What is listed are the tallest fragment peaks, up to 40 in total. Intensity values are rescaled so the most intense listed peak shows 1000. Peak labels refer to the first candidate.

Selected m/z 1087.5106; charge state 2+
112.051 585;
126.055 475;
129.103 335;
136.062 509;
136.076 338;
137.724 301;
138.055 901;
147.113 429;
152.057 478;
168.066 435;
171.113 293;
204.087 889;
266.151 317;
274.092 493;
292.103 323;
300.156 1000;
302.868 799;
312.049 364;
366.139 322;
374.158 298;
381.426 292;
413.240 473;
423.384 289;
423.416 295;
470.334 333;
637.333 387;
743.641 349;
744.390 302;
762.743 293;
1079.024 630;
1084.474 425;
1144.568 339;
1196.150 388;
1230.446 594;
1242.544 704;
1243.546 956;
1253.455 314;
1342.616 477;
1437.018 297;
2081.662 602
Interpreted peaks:
y1 +K	147.113
y4 +PLL	470.334
y5 +S[+79.9663]	637.333
y9	1084.474
y11 +GT	1242.544
b3 +AID	300.156
b4 +I	413.240
y1-H2O	129.103
y11-H3PO4	1144.568
imm(Y)	136.076
y11+i	1243.546
Suggested sequence: AIDIYEQVGTNAM[+15.9949]DS[+79.9663]PLLK (confidence 0.90)
PTMs: oxidation on M13 and phosphorylation on S15
Calculated monoisotopic mass: 2173.0014 Da
Matched intensity: 31%
Cleavages seen: 7 of 18
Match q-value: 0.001
Measured neutral mass: 2173.007 Da

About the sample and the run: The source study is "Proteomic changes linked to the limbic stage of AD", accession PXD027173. The biological material was derived from Homo sapiens. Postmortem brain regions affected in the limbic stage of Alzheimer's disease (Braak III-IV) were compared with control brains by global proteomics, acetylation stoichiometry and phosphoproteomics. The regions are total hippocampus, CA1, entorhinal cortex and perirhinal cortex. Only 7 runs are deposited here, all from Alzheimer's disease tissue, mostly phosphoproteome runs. The sample: material: brain tissue, entorhinal cortex; clinical group: Alzheimer's disease (Braak stage III-IV); extract: Fe(III)-IMAC phosphopeptide enrichment. Digested with trypsin. Fragmentation was carried out by HCD, with Q Exactive HF as the instrument.